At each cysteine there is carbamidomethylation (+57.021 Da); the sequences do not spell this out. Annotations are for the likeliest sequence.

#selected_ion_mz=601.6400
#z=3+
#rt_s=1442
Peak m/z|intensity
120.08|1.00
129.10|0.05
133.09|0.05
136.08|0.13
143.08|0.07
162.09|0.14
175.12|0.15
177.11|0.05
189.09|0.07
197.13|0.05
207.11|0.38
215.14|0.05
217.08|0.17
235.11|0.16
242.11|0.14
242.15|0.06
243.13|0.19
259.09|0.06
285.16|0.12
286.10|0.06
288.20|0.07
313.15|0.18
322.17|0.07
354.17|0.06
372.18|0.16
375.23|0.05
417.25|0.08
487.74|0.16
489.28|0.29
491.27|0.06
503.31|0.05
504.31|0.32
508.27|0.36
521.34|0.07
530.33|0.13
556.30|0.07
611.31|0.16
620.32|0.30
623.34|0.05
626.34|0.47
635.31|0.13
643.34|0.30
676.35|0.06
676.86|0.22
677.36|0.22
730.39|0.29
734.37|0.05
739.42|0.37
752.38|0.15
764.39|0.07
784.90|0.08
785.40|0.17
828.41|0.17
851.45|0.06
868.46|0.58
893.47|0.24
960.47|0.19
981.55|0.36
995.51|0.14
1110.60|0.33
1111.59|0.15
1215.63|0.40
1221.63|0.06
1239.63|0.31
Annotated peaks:
mz,ion
175.12,y1
288.20,y2
375.23,y3
489.28,y4
626.34,y5
739.42,y6
868.46,y7
981.55,y8
491.27,y8^2
1239.63,y10
620.32,y10^2
676.86,y11^2
784.90,y13^2
828.41,y14^2
235.11,b2
1221.63,y10-H2O
611.31,y10-H2O^2
207.11,a2
189.09,int(SE-CO)
215.14,int(EL-CO)
217.08,int(SE)
243.13,int(EL)
259.09,int(EQ[+0.9840])
354.17,int(ELE-H2O)
372.18,int(ELE)
120.08,imm(F)
677.36,y11^2 iso1
Possible identities:
1) FSSELEQ[+0.9840]IELHNSIR 0.99
Chemical formula: C78H123N21O28
Calculated mass: 1801.8846 Da
Error: +7.5 ppm
Explained intensity: 55%
Backbone bonds with an ion: 12 of 14
Taxon: Homo sapiens
Measured neutral mass: 1801.898 Da
Residues the ladder does not order: S3-E4, E6-Q7

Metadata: The biological source of the sample is Homo sapiens. The sample: run type: fraction series; strain: HEK293; material: cells; fraction: 10. Digest: trypsin. Note that fragmentation was by HCD.